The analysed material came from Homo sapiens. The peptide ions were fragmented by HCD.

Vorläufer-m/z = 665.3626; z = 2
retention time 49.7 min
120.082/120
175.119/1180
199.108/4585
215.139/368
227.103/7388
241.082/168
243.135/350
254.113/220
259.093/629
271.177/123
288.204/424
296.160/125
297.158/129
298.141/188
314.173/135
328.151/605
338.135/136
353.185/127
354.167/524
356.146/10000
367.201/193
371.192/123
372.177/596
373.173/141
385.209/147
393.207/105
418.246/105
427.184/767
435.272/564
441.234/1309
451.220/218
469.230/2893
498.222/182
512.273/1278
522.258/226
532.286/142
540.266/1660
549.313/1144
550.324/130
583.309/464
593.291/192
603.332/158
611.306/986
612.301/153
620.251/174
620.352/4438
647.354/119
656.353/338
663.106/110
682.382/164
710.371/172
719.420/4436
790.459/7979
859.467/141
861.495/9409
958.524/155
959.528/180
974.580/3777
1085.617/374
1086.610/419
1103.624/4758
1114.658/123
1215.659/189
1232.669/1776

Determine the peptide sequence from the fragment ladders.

Neutral precursor mass: 1328.711 Da, from m/z 665.3626 at charge 2+.

Starting from water plus a proton (19.018), the y series reads from the C-terminus:
y1 175.119: +156.101 = R
y2 288.204: +113.085 = L/I
y3 435.272: +147.068 = F
y4 549.313: +114.041 = N
y5 620.352: +71.039 = A
y6 719.420: +99.068 = V
y7 790.459: +71.039 = A
y8 861.495: +71.036 = A
y9 974.580: +113.085 = L/I
y10 1103.624: +129.044 = E
y11 1232.669: +129.045 = E
Taking the last y ion from MH+ leaves 97.05 = P

b series, N-terminal end first, starting from the mass of a proton (1.007):
b2 227.103: +226.096 = a gap that may be E + P (this step gives no order)
b3 356.146: +129.043 = E
b4 469.230: +113.084 = L/I
b5 540.266: +71.036 = A
b6 611.306: +71.040 = A
b7 710.371: +99.065 = V

Matched peptide: PEELAAVANFIR. Calculated mass: 1328.709 Da. The steps do not tell L from I, so the letters chosen there are not shown by the ladders.

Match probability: 99%
Annotated peaks:
- 120.082: imm F
- 175.119: y1
- 199.108: a2
- 215.139: internal EL-CO
- 227.103: b2
- 241.082: internal EE-H2O
- 243.135: internal EL
- 259.093: internal EE
- 271.177: y2-NH3
- 288.204: y2
- 296.160: internal ELA-H2O
- 314.173: internal ELA
- 328.151: a3
- 338.135: b3-H2O
- 354.167: internal EEL-H2O
- 356.146: b3
- 372.177: internal EEL
- 385.209: internal ELAA
- 418.246: y3-NH3
- 435.272: y3
- 441.234: a4
- 451.220: b4-H2O
- 469.230: b4
- 512.273: a5
- 522.258: b5-H2O
- 532.286: y4-NH3
- 540.266: b5
- 549.313: y4
- 583.309: a6
- 593.291: b6-H2O
- 603.332: y5-NH3
- 611.306: b6
- 620.352: y5
- 656.353: precursor-H2O++
- 682.382: a7
- 710.371: b7
- 719.420: y6
- 790.459: y7
- 861.495: y8
- 974.580: y9
- 1085.617: y10-H2O
- 1103.624: y10
- 1232.669: y11